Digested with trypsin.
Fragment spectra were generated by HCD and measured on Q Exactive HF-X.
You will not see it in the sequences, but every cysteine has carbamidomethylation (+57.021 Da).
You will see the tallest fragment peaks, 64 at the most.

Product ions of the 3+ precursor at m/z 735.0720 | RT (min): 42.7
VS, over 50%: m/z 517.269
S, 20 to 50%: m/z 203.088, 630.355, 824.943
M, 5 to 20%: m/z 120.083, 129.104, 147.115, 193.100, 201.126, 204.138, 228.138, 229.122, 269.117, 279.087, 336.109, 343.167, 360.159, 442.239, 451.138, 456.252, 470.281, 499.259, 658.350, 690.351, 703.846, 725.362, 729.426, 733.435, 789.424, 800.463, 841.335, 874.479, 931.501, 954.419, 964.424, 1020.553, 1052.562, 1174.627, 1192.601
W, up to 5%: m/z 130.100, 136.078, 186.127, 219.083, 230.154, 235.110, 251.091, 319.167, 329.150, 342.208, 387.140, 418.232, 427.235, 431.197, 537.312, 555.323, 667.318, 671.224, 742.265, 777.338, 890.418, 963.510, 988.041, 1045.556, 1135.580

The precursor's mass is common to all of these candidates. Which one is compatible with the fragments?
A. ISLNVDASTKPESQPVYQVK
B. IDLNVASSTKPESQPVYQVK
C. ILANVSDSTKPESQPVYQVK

Option: B; peptide: IDLNVASSTKPESQPVYQVK.

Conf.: 99%
Fragment annotation:
* 147.115 = y1
* 537.312 = y4
* 733.435 = y6
* 1174.627 = y10
* 789.424 = y14^2+
* 824.943 = y15^2+
* 874.479 = y16^2+
* 931.501 = y17^2+
* 988.041 = y18^2+
* 1045.556 = y19^2+
* 229.122 = b2
* 342.208 = b3
* 456.252 = b4
* 555.323 = b5
* 129.104 = y1-H2O
* 201.126 = a2
* 343.167 = int(DLN)
* 442.239 = int(DLNV)
* 136.078 = immonium Y
Likely interfering peptide: M(ox)MGDGYAVIPTDGK, charge 2, m/z 735.84; its peaks: y2 204.138, b2 279.087, y3 319.167, b3 336.109, b4 451.138, y5 517.269, y6 630.355, b6 671.224, y7 729.426, b7 742.265, y8 800.463, b8 841.335, b9 954.419, y10 1020.553, y11 1135.580, y12 1192.601